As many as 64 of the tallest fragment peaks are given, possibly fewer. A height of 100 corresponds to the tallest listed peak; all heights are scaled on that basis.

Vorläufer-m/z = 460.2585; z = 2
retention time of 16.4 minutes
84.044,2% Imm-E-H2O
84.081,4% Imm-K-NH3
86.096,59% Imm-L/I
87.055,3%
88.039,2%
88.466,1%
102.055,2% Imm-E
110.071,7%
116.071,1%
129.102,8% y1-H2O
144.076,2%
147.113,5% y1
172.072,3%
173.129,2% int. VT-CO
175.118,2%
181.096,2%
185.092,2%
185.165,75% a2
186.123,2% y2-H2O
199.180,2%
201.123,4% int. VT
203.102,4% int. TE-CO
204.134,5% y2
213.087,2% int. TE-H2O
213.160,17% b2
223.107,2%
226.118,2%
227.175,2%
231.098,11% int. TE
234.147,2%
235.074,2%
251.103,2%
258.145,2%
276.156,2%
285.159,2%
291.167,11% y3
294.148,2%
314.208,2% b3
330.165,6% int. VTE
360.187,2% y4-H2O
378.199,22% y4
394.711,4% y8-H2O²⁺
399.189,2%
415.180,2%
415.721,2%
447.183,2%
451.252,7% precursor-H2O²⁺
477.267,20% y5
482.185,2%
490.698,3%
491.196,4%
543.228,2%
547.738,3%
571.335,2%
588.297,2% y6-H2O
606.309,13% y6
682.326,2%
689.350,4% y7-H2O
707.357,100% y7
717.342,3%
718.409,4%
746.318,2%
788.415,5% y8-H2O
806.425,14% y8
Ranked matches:
1. LVTEVSSGK [99%]
Modifications: none
Error: +0.3 ppm
Intensity explained: 84%
Source protein: Uncharacterized protein (TGME49_250820, A0A125YIE5)
Location: 191-199

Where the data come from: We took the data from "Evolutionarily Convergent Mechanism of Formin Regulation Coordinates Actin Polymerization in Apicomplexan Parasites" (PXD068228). The biological source of the sample is Toxoplasma gondii ME49. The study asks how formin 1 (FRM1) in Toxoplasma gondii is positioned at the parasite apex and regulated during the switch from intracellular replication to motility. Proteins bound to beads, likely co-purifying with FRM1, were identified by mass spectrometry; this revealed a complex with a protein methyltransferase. Sample details: strain: ME49; extract: in-gel tryptic digest. The sample was digested using trypsin. The data come from Orbitrap Eclipse.